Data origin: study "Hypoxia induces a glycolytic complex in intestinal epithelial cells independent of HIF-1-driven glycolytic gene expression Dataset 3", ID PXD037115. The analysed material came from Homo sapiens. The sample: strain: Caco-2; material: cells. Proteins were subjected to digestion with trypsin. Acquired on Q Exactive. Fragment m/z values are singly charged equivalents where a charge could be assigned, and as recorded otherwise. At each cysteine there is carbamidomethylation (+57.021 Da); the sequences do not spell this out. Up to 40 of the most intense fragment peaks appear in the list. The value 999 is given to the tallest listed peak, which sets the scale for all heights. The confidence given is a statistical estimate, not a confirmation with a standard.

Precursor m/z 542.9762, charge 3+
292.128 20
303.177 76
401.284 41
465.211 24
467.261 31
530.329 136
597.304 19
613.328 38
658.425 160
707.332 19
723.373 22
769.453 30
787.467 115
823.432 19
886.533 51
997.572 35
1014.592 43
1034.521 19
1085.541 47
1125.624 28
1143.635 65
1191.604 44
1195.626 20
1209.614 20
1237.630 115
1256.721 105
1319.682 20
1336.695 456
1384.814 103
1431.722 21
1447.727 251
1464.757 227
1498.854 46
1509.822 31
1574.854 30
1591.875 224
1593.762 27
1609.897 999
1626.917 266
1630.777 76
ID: QNKLEQVEKELLR
Probability correct: 99%
Modifications: none
Elemental formula: C70H123N21O23
Calculated mass: 1625.9101 Da
Precursor error: -2.0 ppm
Share of listed intensity explained: 33%
Bond coverage: 10 of 12
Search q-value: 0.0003
Protein's organism: Homo sapiens
Order not shown by the fragments: L11-R13
Marked peaks:
292.128 20 ?
303.177 76 ?
401.284 41 y3+
465.211 24 ?
467.261 31 b4-NH3+
530.329 136 y4+
597.304 19 ?
613.328 38 b5+
658.425 160 y5+
707.332 19 ?
723.373 22 b6-H2O+
769.453 30 y6-H2O+
787.467 115 y6+
823.432 19 b7-NH3+
886.533 51 y7+
997.572 35 y8-NH3+
1014.592 43 y8+
1034.521 19 ?
1085.541 47 ?
1125.624 28 y9-H2O+
1143.635 65 y9+
1191.604 44 ?
1195.626 20 ?
1209.614 20 b10-NH3+
1237.630 115 ?
1256.721 105 y10+
1319.682 20 ?
1336.695 456 ?
1384.814 103 y11+
1431.722 21 ?
1447.727 251 ?
1464.757 227 ?
1498.854 46 y12+
1509.822 31 ?
1574.854 30 ?
1591.875 224 ?
1593.762 27 ?
1609.897 999 ?
1626.917 266 p+
1630.777 76 ?